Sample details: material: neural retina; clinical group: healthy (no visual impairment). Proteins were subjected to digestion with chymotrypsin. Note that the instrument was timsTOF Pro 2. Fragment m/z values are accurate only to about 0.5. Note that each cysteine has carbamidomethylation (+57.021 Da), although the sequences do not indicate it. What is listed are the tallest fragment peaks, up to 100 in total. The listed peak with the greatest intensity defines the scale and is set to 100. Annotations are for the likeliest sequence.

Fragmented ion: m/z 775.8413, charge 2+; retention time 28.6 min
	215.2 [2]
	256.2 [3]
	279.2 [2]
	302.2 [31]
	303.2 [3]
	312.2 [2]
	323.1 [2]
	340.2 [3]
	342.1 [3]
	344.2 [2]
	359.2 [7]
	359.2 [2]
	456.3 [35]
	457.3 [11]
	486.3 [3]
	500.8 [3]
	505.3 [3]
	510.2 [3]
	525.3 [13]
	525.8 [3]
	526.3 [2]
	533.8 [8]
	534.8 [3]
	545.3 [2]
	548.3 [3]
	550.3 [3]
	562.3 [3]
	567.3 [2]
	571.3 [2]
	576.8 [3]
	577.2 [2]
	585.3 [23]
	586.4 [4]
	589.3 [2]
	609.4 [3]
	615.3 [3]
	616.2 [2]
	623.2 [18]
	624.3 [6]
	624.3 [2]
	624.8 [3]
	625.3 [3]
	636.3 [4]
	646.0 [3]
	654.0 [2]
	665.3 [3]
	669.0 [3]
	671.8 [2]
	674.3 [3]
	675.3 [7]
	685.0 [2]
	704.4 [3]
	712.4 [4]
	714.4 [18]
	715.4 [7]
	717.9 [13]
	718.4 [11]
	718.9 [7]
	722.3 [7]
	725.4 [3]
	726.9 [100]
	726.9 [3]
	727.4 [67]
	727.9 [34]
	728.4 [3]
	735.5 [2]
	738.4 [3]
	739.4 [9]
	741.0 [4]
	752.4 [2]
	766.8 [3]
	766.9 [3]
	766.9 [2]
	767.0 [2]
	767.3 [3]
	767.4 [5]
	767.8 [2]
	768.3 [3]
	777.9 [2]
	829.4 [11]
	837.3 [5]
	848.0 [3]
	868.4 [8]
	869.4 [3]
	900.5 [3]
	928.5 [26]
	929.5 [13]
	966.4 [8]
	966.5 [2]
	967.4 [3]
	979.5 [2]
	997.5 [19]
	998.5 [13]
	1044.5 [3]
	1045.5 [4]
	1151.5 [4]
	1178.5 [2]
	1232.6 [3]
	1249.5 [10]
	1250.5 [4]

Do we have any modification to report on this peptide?
Yes, the peptide carries phosphorylation on S9.

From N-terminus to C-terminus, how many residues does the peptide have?
Residue count: 13.

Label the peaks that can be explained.
prec-H3PO4++: 726.9
y4+: 456.3
y2+: 302.2
b8+: 928.5
b5+: 585.3
b9-H3PO4+: 997.5
b6+: 714.4
y5+: 623.2
b8+ 13C: 929.5
y5-H3PO4+: 525.3
b9-H3PO4+ 13C: 998.5
y4+ 13C: 457.3
b7+: 829.4
b11+: 1249.5
y7-H3PO4+: 739.4
y8-H3PO4+: 868.4
y8+: 966.4
b6+ 13C: 715.4
y6+: 722.3
y3+: 359.2
y7+: 837.3
b11-H3PO4+: 1151.5
b5+ 13C: 586.4
b11+ 13C: 1250.5
b4+: 486.3
y6-H2O+: 704.4
b3-NH3+: 340.2
b11-NH3+: 1232.6
y8-H3PO4+ 13C: 869.4
b5-H2O+: 567.3

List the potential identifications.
{"KVEEVEDVS(ph)PGPW": "99%"}

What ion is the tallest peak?
At m/z 726.9 the ion is prec-H3PO4++, which denotes the whole peptide after loss of phosphoric acid.

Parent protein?
Synemin (SYNM, O15061), residues 769 to 781.

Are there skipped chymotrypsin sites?
Zero missed sites.

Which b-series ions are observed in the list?
b4, b5, b6, b7, b8 and b11.